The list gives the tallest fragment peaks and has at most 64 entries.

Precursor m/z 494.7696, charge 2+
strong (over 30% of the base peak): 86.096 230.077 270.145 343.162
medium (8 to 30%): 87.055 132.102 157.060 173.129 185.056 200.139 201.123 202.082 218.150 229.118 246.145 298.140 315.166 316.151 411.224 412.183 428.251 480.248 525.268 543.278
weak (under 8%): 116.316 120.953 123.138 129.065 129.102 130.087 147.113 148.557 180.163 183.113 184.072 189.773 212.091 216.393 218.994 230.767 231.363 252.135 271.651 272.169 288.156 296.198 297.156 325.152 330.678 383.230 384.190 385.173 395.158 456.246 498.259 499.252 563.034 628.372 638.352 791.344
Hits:
1. N[Deamidated]NILSISNL (prob. 0.70)
2. NN[Deamidated]ILSISNL (prob. 0.25)
Measured neutral mass: 987.525 Da
Fragment assignments, assuming the first:
86.10  immonium L/I
87.06  immonium N
132.10  y1
173.13  int LS-CO
183.11  int LS-H2O
201.12  int LS
202.08  a2
229.12  y2-NH3
230.08  b2
246.15  y2
270.15  int SIS-H2O
288.16  int SIS
315.17  a3
316.15  y3-NH3
325.15  b3-H2O
343.16  b3
428.25  y4-H2O
456.25  b4
525.27  b5-H2O
543.28  b5
628.37  y6-H2O
638.35  b6-H2O

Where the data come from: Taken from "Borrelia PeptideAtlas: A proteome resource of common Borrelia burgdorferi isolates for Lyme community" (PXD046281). Sample source (organism): Borreliella burgdorferi. Sample conditions: run type: fraction series; strain: B31-5A4; extract: total proteome, high pH reversed-phase fractionation; fraction: fraction 1.